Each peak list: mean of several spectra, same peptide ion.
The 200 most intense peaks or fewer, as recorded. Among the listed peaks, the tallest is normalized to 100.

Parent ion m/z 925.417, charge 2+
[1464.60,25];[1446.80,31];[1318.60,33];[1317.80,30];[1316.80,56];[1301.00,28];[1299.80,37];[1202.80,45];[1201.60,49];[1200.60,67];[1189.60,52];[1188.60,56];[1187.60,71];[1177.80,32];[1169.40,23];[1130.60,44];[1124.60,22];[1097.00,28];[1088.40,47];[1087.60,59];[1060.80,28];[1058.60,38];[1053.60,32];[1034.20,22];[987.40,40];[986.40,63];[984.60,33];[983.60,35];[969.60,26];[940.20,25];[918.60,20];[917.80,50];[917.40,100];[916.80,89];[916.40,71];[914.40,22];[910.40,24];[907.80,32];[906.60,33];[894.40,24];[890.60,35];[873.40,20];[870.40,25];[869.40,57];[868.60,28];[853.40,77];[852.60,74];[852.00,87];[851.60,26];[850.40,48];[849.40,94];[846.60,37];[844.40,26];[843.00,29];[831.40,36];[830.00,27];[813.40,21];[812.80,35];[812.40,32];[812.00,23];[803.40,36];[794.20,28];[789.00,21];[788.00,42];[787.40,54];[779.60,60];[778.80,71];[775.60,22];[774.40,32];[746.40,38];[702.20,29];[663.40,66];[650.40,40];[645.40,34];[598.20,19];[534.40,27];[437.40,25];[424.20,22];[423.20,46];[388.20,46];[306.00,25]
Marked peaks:
  663.40 y5
  849.40 y7
  986.40 y8
  1087.60 y9
  1200.60 y10
  1299.80 y11
  812.00 y13++
  868.60 y14++
  388.20 b3
  1058.60 b9
  1187.60 b10
  746.40 b6-NH3
  534.40 y4 or b4-NH3
  650.40 b5 or y11++
  916.80 parent-H2O++
  850.40 y7 iso1
  987.40 y8 iso1
  1088.40 y9 iso1
  1188.60 b10 iso1
  1201.60 y10 iso1
  1301.00 y11 iso1
Leading candidate: NIC(cam)YVITHGEEKEEE
Confidence: high, 99%
Also possible: n/a
Mods: carbamidomethylation on C3; Chemical formula: C78H120N20O30S; Calculated monoisotopic mass: 1848.8200 Da; Backbone bonds with an ion: 10 of 14; Source protein: Myosin regulatory light chain 2, skeletal muscle isoform B (mylpfb, Q66I73); Order taken from the database: E11-E15

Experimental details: Derived from Danio rerio. Dissociation method: CID. Expect fragment mass errors of up to 0.5 m/z.